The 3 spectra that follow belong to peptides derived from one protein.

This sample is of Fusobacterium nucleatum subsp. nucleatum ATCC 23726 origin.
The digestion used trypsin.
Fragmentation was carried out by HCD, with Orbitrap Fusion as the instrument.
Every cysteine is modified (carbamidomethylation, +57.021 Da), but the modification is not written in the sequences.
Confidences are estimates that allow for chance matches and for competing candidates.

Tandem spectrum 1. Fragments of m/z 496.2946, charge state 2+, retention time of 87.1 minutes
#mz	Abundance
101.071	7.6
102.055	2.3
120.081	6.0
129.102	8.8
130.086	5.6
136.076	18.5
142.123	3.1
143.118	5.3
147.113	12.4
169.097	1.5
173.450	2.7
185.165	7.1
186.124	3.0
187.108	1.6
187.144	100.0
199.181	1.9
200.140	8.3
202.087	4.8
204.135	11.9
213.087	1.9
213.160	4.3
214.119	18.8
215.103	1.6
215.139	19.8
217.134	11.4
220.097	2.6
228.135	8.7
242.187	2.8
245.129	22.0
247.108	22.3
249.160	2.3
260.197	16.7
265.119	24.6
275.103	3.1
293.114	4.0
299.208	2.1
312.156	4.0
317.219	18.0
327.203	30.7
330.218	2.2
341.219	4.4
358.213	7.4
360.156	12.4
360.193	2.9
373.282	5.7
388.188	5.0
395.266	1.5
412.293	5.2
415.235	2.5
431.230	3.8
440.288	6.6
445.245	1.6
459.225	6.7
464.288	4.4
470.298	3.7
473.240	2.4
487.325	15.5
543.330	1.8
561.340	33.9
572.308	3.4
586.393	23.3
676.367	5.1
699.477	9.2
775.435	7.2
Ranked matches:
1. EYIVNILK (prob. 0.99)
Fragment matches: y1 (147.113), y2 (260.197), y3 (373.282), y4 (487.325), y5 (586.393), y6 (699.477), b2 (293.114), y1-H2O (129.102), y1-NH3 (130.086), y2-H2O (242.187), y4-NH3 (470.298), b2-H2O (275.103), b3-H2O (388.188), a1 (102.055), a2 (265.119), internal IVN (327.203), internal NIL (341.219), internal IVNI (440.288), immonium Y (136.076)
Another precursor seems to contribute: TLVDPFIGK (2+), giving y2 (204.135), b2 (215.139), y3 (317.219), y4 (464.288), y5 (561.340), y6 (676.367), y7 (775.435)

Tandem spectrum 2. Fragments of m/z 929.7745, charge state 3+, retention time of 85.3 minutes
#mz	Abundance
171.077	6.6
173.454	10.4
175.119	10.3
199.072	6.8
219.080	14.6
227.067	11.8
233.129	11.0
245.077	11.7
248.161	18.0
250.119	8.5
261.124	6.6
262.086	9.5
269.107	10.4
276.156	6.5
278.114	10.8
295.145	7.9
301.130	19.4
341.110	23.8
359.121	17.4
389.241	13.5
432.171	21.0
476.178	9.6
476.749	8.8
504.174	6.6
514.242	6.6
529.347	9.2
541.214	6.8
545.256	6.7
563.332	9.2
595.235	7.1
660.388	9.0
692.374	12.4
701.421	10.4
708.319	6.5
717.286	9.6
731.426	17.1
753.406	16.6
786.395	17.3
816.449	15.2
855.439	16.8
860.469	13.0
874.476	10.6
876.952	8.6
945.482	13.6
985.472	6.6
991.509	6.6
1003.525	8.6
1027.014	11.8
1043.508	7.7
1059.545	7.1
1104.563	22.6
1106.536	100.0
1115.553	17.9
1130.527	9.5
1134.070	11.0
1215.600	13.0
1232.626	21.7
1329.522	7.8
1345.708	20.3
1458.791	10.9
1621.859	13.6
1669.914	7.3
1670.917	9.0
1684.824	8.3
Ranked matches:
1. EDNYNVYHMYIIQTENRNELTK (prob. 0.99)
Fragment matches: y2 (248.161), y7 (874.476), y8 (1003.525), y9 (1104.563), y10 (1232.626), y11 (1345.708), y12 (1458.791), y13 (1621.859), y14²⁺ (876.952), y15²⁺ (945.482), y16²⁺ (1027.014), b2 (245.077), b3 (359.121), b10 (1329.522), y10-NH3 (1215.600), b2-H2O (227.067), b3-H2O (341.110), b4-H2O (504.174), b6-H2O (717.286), internal YHM (432.171), internal NVYH (514.242), internal HMYI (545.256), internal YHMY (595.235)

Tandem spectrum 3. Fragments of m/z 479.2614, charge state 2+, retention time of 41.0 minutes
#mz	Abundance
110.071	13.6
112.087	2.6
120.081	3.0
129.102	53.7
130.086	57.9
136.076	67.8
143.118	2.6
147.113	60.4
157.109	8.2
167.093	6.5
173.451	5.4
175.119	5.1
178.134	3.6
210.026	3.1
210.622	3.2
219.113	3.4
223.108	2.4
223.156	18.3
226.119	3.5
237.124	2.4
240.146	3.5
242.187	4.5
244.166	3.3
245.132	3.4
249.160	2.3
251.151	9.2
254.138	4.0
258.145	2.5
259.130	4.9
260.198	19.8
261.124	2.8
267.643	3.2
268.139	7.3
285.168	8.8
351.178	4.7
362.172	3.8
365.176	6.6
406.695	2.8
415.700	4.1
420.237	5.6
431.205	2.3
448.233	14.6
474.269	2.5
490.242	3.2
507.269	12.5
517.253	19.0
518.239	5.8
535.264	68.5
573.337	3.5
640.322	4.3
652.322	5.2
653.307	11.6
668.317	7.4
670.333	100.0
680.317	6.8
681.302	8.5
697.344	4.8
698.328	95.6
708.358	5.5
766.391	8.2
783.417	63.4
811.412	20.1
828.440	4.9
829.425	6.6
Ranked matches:
1. RQYSYLK (prob. 0.99)
Fragment matches: y1 (147.113), y2 (260.198), b2 (285.168), b3 (448.233), b4 (535.264), b4²⁺ (268.139), b5 (698.328), b6 (811.412), y1-H2O (129.102), y1-NH3 (130.086), y2-H2O (242.187), b3-NH3 (431.205), b4-H2O (517.253), b4-NH3 (518.239), b4-H2O²⁺ (259.130), b5-H2O (680.317), b5-NH3 (681.302), a3 (420.237), a4 (507.269), a5 (670.333), a6 (783.417), immonium R-NH3 (112.087), immonium Y (136.076)

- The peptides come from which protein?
  DegT/DnrJ/EryC1/StrS aminotransferase family protein (degT, D5RFH1).

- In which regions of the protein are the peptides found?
  RQYSYLK (17-23), EDNYNVYHMYIIQTENRNELTK (313-334), EYIVNILK (392-399).

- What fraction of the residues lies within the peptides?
  37 of 402 residues, which is 9%.